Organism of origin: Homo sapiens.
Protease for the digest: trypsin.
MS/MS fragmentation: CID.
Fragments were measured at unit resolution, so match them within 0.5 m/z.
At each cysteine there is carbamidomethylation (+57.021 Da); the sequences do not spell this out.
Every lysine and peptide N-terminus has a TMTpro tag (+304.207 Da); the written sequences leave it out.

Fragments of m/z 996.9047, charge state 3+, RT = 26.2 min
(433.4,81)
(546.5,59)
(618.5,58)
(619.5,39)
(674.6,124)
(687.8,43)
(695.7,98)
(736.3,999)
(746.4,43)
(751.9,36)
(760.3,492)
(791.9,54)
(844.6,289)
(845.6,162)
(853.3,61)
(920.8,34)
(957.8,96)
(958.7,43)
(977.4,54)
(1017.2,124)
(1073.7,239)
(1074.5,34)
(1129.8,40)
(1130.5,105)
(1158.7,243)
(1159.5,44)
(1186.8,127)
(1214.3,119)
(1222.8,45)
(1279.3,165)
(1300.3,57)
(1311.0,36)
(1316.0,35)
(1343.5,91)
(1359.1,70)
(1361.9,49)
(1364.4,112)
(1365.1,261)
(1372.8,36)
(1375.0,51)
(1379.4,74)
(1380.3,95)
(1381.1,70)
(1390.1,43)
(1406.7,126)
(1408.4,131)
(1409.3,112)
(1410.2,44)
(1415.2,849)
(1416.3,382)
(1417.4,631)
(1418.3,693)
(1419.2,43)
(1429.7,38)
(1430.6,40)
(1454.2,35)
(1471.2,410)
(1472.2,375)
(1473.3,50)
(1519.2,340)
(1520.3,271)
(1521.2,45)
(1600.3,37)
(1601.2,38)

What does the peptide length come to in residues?
18 residues.

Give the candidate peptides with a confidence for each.
QLQGPEKEPPKPEQVESR - very high, 99%

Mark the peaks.
433.4	b(1)
546.5	b(2)
618.5	y(5)
674.6	b(3)
687.8	y(9)^2+
695.7	b(7)^2+
736.3	y(10)^2+
760.3	b(8)^2+
844.6	y(7)
845.6	y(7) isotope
853.3	y(17)^3+
957.8	b(6)
958.7	b(6) isotope
1129.8	y(14)^2+
1300.3	b(15)^2+
1364.4	b(16)^2+
1390.1	b(7)
1471.2	y(10)
1472.2	y(10) isotope
1519.2	b(8)
1520.3	b(8) isotope
1600.3	y(11)
1601.2	y(11) isotope

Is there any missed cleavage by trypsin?
n = 1; after K7.

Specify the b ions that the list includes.
b1, b2, b3, b6, b7, b8, b15 and b16.

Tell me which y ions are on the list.
y5, y7, y9, y10, y11, y14 and y17.

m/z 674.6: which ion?
The identity of the m/z 674.6 peak is b(3): the first 3 residues (QLQ), charge 1+.